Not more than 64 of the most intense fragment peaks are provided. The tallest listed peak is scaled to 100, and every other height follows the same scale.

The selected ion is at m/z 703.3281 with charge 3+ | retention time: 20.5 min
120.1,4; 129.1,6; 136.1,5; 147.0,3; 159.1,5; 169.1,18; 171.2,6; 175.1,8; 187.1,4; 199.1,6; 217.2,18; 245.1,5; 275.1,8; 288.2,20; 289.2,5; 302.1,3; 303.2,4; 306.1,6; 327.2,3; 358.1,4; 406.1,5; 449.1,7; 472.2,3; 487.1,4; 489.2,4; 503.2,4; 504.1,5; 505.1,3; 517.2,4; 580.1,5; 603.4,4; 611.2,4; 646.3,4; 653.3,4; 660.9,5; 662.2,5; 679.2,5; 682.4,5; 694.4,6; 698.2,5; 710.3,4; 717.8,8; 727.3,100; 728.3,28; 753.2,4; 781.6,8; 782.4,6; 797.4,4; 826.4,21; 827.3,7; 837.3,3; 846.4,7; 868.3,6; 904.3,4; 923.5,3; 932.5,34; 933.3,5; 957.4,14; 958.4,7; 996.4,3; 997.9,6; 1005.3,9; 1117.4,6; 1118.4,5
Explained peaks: 175.1 y1; 245.1 b2; 302.1 b3; 303.2 y2; 682.4 y11 2+; 698.2 y5; 717.8 y12 2+; 727.3 b8-H2O; 728.3 b8-H2O isotope; 797.4 y6; 846.4 y15 2+; 868.3 y7; 932.5 y17 2+; 997.9 y18 2+; 1005.3 y8
Likeliest peptide: LMGDEGAANMIHAVEHEQR, near certain, 99%
Modifications: none | Precursor error: +2.4 ppm | Backbone bonds with an ion: 12 of 18 | Order not fixed by the main ion series: E5-A7, N9-I11, E15-E17

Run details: The study's record names Drosophila melanogaster and Homo sapiens. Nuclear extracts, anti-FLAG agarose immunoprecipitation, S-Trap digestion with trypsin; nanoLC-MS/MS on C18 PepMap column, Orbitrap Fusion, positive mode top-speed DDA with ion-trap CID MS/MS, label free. Sample conditions: strain: S2. The peptides result from digestion with trypsin. MS used: Orbitrap Fusion. MS2 resolution: low (0.5 m/z tolerance).